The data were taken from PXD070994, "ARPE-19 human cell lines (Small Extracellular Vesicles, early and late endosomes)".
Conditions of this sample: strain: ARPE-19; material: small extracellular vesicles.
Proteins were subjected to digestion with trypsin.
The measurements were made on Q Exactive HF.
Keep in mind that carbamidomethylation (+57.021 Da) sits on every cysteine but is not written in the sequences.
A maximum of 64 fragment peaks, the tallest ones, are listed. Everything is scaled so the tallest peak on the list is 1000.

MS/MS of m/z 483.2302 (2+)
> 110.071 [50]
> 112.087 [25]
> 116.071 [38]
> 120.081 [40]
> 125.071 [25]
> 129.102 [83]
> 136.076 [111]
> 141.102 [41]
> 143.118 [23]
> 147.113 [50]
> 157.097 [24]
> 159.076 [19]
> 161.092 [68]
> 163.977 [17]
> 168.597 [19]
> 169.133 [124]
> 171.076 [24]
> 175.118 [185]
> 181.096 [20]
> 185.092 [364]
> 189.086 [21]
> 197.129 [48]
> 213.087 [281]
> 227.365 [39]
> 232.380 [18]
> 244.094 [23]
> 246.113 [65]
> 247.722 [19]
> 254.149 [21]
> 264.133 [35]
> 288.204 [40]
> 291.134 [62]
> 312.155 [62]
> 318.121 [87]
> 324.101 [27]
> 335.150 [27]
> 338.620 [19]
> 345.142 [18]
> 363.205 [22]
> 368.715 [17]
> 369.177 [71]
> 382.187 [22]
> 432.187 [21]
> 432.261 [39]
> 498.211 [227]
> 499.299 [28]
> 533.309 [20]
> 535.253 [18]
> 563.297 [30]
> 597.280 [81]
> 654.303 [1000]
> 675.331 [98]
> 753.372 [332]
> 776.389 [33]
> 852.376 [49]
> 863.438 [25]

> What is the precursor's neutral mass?
964.446 Da, calculated as (m/z − 1.00728) × 2.

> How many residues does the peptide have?
Peptide length = 8 residues.

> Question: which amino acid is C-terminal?
R, that is, arginine.

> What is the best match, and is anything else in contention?
DPVGVYCR
Match probability: 0.99

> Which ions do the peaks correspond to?
y5 (654.303), a2 (185.092), y6 (753.372), b2 (213.087), y3 (498.211), y1 (175.118), internal PV-CO (169.133), imm. Y (136.076), y2-NH3 (318.121), internal VG-CO (129.102), y4 (597.280), b4 (369.177), b3 (312.155), internal PV (197.129), internal YC (324.101), y2 (335.150), imm. R-NH3 (112.087), internal VG (157.097), internal PVG (254.149)

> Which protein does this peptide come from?
Kinesin-like protein KIF23 (KIF23, Q02241), residues 24 to 31.

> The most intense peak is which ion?
Ion y5 is the peak at m/z 654.303: the last 5 residues (GVYCR), charge 1+.